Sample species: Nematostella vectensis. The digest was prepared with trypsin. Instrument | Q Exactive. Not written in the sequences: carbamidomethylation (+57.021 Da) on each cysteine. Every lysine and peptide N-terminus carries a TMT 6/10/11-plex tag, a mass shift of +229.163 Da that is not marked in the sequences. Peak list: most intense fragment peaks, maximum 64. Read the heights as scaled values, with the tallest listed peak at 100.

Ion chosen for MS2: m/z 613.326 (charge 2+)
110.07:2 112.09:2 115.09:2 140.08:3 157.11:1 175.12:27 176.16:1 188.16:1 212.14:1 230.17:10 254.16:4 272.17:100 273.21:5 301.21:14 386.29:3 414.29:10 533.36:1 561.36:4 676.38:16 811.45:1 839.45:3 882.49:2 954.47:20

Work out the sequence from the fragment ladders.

A neutral mass of 1224.637 Da follows from the precursor at m/z 613.326 with charge 2+.

b series | from N-terminus | start H+ (1.007):
b1 301.21: +300.20 = A with the terminal +229.16
b2 414.29: +113.08 = L/I
b3 561.36: +147.07 = F
b4 676.38: +115.02 = D
b5 839.45: +163.07 = Y
b6 954.47: +115.02 = D
MH+ less water exceeds the last b ion by 253.16, corresponding to possibly P + R (order not shown)

Reading, N- to C-terminus: ALFDYD[253.16 Da] (unresolved stretches are given as masses). Any L could be I.

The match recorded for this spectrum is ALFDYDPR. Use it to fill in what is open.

PR weighs 253.154, for the gap of 253.16.
Its calculated mass is 1224.634 Da, and the precursor gives 1224.637.

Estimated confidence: firm
Ion assignments: 112.09 (imm(R-NH3)) | 157.11 (y1-H2O) | 175.12 (y1) | 230.17 (tag ion) | 254.16 (y2-H2O) | 272.17 (y2) | 273.21 (a1) | 301.21 (b1) | 386.29 (a2) | 414.29 (b2) | 533.36 (a3) | 561.36 (b3) | 676.38 (b4) | 811.45 (a5) | 839.45 (b5) | 954.47 (b6)